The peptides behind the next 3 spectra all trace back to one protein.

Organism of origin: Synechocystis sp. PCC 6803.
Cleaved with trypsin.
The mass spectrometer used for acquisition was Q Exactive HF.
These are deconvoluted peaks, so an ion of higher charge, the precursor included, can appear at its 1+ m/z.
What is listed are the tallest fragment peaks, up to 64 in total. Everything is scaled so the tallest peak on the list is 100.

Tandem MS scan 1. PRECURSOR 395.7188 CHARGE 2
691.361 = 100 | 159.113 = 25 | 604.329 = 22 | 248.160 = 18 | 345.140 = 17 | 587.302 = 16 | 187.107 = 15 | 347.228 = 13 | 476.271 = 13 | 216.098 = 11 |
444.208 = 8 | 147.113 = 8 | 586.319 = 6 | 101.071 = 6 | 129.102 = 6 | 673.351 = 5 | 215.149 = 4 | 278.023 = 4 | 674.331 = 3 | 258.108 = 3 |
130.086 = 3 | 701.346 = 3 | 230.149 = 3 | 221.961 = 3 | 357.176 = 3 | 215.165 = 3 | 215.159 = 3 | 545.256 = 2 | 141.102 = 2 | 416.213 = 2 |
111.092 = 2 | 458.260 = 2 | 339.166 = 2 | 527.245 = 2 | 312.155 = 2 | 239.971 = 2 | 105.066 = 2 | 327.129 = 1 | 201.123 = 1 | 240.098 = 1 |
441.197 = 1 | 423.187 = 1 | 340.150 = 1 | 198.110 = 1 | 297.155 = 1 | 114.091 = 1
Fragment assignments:
mz,ion
101.07,imm. Q
129.10,y1-H2O
130.09,y1-NH3
147.11,y1
159.11,a2
187.11,b2
201.12,internal-VT
216.10,internal-SQ
230.15,y2-H2O
240.10,internal-QE-H2O
248.16,y2
258.11,internal-QE
297.16,b3-H2O
327.13,internal-SQE-H2O
339.17,internal-QEV-H2O
345.14,internal-SQE
347.23,y3
357.18,internal-QEV
416.21,a4
444.21,b4
458.26,y4-H2O
476.27,y4
586.32,y5-H2O
587.30,y5-NH3
604.33,y5
673.35,y6-H2O
674.33,y6-NH3
691.36,y6
ID: VSQEVTK
Match probability: 99%

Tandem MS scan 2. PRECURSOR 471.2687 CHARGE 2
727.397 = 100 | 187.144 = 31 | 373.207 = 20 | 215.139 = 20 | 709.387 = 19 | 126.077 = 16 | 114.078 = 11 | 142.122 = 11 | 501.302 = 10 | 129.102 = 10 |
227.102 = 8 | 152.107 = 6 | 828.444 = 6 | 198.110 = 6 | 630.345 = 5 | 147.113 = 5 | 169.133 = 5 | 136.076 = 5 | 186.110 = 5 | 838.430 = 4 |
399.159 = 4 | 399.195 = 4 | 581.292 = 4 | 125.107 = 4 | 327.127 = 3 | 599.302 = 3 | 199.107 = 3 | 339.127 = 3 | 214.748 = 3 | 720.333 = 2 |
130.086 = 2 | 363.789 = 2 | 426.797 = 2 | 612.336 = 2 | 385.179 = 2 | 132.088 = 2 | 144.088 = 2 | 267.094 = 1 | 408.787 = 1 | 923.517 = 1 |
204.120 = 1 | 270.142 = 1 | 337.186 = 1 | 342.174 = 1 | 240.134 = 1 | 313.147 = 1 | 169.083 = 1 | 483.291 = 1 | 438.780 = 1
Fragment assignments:
mz,ion
129.10,y1-H2O
130.09,y1-NH3
147.11,y1
187.14,a2
199.11,internal-TP
215.14,b2
227.10,internal-PE
373.21,y3
483.29,y4-H2O
501.30,y4
581.29,internal-PEKPE
612.34,y5-H2O
630.35,y5
709.39,y6-H2O
727.40,y6
828.44,y7
ID: LTPEKPEK
Match probability: 99%

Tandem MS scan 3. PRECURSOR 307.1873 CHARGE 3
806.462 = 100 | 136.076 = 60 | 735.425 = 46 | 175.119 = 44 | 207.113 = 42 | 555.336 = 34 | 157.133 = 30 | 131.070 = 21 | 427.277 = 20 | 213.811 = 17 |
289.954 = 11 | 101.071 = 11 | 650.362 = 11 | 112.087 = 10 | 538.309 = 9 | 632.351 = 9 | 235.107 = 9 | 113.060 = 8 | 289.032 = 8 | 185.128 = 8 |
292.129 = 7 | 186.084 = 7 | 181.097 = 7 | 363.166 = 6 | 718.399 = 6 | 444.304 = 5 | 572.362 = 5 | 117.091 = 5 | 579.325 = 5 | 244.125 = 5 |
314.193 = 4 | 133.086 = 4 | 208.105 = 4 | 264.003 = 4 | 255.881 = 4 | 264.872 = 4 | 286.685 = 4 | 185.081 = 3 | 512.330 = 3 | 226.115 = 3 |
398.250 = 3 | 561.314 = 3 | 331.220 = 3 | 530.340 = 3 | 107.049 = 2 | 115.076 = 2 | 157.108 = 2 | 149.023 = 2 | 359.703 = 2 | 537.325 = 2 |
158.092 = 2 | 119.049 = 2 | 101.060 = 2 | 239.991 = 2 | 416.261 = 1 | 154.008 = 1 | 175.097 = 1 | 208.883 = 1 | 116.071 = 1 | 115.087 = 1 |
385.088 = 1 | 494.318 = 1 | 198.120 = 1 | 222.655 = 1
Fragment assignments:
mz,ion
101.07,imm. Q
112.09,imm. R-NH3
136.08,imm. Y
157.11,y1-H2O
157.13,a2
158.09,y1-NH3
175.12,y1
185.13,b2
207.11,internal-AY-CO
222.66,y3 2+
235.11,internal-AY
286.69,y4 2+
292.13,internal-YQ
314.19,y2-NH3
331.22,y2
359.70,y5-NH3 2+
363.17,internal-AYQ
398.25,internal-QIR
427.28,y3-NH3
444.30,y3
555.34,y4-NH3
561.31,internal-YQIR
572.36,y4
718.40,y5-NH3
735.43,y5
806.46,y6
ID: LAYQIRR
Match probability: 99%

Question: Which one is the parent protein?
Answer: Small ribosomal subunit protein bS6 (rpsF, P73636).

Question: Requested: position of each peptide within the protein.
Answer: VSQEVTK (21-27), LAYQIRR (50-56), LTPEKPEK (95-102).

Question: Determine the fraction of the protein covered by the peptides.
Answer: The covered part amounts to 22 of 113 residues (19%).